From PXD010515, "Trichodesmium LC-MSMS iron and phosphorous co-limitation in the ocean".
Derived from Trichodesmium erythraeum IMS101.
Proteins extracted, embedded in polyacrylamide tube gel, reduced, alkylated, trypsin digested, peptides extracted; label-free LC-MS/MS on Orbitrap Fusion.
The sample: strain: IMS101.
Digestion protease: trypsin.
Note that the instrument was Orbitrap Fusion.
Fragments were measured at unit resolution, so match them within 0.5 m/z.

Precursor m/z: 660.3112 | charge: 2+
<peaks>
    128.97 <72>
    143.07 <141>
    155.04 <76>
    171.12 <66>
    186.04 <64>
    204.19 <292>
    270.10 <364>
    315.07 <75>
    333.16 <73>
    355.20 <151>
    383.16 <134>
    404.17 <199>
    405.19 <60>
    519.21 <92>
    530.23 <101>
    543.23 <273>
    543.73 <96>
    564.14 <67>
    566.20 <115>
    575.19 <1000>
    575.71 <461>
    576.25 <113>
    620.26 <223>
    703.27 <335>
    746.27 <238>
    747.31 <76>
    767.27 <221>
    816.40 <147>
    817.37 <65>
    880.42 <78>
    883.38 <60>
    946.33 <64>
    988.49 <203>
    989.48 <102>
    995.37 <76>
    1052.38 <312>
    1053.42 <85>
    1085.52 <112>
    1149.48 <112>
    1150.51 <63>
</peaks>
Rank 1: VAPGDIM(ox)TDAEGK, 0.99
Chemical formula: C54H90N14O22S
Calculated monoisotopic mass: 1318.6075 Da
Error: +0.3 ppm
Share of listed intensity explained: 51%
Residues the ladder does not order: V1-A2, G12-K13
Matched peaks:
| m/z | ion |
|---|---|
| 204.19 | y2 |
| 333.16 | y3 |
| 404.17 | y4 |
| 519.21 | y5 |
| 620.26 | y6 |
| 767.27 | y7 |
| 880.42 | y8 |
| 995.37 | y9 |
| 1052.38 | y10 |
| 1149.48 | y11 |
| 575.19 | y11^2 |
| 171.12 | b2 |
| 128.97 | y1-H2O |
| 186.04 | y2-H2O |
| 315.07 | y3-H2O |
| 566.20 | y11-H2O^2 |
| 143.07 | a2 |
| 405.19 | y4+i |
| 1053.42 | y10+i |
| 1150.51 | y11+i |